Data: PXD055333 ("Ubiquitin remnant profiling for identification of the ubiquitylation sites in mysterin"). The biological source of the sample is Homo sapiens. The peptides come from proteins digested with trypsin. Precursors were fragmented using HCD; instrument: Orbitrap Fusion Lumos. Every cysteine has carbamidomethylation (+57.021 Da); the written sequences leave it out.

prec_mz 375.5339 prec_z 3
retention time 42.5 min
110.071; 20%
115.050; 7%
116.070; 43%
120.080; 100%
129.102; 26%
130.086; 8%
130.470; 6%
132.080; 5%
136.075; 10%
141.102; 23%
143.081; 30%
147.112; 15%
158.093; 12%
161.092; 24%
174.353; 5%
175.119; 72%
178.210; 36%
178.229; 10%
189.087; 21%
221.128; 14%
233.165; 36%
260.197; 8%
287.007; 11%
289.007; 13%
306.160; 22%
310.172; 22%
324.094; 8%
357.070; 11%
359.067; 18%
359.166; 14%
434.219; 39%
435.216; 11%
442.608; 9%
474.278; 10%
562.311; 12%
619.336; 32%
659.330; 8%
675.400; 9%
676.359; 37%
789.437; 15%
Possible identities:
  STFIK(gg)QMR	favoured
  STFLK(gg)QMR	outside chance
Mass alone cannot separate the I and L versions.
Measured neutral mass: 1123.580 Da
Fragment ions (best match):
ion	m/z
y1 +R	175.119
y2 +M	306.160
y3 +Q	434.219
y4 +K(gg)	676.359
y5 +I	789.437
b2 +ST	189.087
y1-17	158.093
y4-17	659.330
a2	161.092
imm F	120.080